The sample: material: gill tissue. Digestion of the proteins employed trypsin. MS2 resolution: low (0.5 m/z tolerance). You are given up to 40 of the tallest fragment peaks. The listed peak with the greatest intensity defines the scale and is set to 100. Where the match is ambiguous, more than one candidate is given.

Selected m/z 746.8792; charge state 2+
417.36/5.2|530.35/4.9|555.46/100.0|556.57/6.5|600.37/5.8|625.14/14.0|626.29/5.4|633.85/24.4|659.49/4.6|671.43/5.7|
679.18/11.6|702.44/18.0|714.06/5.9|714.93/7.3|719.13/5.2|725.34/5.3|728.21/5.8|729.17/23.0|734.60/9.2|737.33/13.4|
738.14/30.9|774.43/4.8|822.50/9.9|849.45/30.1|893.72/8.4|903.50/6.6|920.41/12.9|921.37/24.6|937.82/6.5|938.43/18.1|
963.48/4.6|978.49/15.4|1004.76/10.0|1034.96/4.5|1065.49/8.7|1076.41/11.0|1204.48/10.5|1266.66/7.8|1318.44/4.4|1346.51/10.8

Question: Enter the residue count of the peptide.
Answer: The peptide is 13 residues long.

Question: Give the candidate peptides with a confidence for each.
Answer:
1) ILSNSEFM[Oxidation]PPSVR: 99%

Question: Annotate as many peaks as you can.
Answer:
mz,ion
555.46,y(5)
702.44,y(6) +M[Oxidation]
849.45,y(7) +F
978.49,y(8) +E
1065.49,y(9) +S
1266.66,y(11) +SN
633.85,y(11)²⁺
938.43,b(8)
774.43,b(7)-NH3
920.41,b(8)-H2O
921.37,b(8)-NH3
738.14,precursor-H2O²⁺
556.57,y(5) 13C

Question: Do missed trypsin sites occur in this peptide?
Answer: No missed cleavages.

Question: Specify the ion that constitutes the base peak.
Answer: At m/z 555.46: y(5), corresponding to the last 5 residues (PPSVR), charge 1+.